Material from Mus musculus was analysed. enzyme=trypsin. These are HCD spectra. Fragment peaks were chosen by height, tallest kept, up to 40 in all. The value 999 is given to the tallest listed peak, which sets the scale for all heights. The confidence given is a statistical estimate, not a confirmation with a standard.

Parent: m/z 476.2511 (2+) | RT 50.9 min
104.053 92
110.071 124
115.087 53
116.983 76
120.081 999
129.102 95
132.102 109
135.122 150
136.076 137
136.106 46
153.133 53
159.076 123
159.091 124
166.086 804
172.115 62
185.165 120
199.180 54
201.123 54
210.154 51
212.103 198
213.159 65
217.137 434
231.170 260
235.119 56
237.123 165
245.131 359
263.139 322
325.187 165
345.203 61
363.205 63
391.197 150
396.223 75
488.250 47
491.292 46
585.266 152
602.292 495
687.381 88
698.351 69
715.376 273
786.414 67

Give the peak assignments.
120.081 → Imm-F
136.076 → Imm-Y
166.086 → y1
237.123 → y2
325.187 → b4
391.197 → internal YVQ
488.250 → b5
687.381 → a7
698.351 → b7-NH3
715.376 → b7
786.414 → b8

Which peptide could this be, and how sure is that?
1) GAVPYVQAF - 98%

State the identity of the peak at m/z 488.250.
Ion: b5. m/z: 488.250. Corresponds to the first 5 residues (GAVPY), charge 1+.

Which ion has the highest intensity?
The ion observed at m/z 120.081 is Imm-F. It represents the immonium ion of phenylalanine.

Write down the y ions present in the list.
y1 and y2.